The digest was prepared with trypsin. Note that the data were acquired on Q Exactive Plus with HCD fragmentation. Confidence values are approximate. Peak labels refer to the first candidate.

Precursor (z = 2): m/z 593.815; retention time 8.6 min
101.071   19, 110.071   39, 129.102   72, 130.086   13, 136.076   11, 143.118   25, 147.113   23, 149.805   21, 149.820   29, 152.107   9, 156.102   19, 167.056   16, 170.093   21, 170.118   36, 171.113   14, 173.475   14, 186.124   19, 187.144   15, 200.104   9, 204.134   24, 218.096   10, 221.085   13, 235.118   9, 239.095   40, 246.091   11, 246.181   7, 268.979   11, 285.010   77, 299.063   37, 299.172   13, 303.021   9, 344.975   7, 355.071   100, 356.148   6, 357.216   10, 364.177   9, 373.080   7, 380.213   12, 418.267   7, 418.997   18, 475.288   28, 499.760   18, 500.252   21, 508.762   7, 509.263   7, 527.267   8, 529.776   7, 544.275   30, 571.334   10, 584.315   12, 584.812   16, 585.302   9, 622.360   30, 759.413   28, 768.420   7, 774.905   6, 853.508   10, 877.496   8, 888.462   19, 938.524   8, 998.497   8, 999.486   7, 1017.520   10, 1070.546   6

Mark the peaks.
y1: 147.113
y2: 204.134
y3: 418.267
y4: 475.288
y5: 622.360
y6: 759.413
y6++: 380.213
y7: 888.462
y8++: 508.762
y9++: 544.275
b2: 171.113
b3: 299.172
y1-H2O: 129.102
y1-NH3: 130.086
y2-H2O: 186.124
y8-NH3: 999.486
y8-H2O++: 499.760
y8-NH3++: 500.252
a2: 143.118
precursor-H2O++: 584.812
precursor-NH3++: 585.302
imm(Q): 101.071
imm(H): 110.071
y8++ isotope: 509.263

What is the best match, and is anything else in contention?
VAQEHFGK[hydroxyisobutyryl]GK
Chance of being right: 0.90

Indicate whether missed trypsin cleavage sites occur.
None present.

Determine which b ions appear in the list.
b2 and b3.

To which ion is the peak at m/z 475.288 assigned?
You are looking at y4 at m/z 475.288, which corresponds to the last 4 residues (GKGK), charge 1+.

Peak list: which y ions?
y1, y2, y3, y4, y5, y6, y7, y8 and y9.